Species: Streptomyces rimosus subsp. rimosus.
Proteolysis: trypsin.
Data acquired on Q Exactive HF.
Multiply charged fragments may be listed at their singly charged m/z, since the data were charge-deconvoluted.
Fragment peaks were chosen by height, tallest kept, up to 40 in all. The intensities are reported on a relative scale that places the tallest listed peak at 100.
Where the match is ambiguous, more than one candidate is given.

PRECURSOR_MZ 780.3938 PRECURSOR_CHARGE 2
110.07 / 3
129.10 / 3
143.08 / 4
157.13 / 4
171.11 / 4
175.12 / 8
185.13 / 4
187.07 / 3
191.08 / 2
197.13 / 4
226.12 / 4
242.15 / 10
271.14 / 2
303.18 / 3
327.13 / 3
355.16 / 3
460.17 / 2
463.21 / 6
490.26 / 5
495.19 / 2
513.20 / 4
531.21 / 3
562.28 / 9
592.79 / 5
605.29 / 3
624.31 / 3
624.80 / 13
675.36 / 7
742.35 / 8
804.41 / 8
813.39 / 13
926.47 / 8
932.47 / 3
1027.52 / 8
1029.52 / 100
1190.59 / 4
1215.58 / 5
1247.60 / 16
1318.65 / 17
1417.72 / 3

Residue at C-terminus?
Arginine (R)

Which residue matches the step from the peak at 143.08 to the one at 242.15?
With a residue mass of 99.07, valine (V) matches the gap of 99.07.

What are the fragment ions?
y1 = 175.12, y4 = 490.26, y5 = 605.29, y6 = 742.35, y7 = 813.39, y8 = 926.47, y9 = 1027.52, y10 = 1190.59, y11 = 1247.60, y11(2+) = 624.31, y12 = 1318.65, y13 = 1417.72, b2 = 143.08, b3 = 242.15, imm H = 110.07

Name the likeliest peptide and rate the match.
AAVAGYTIAHDVSER - 99%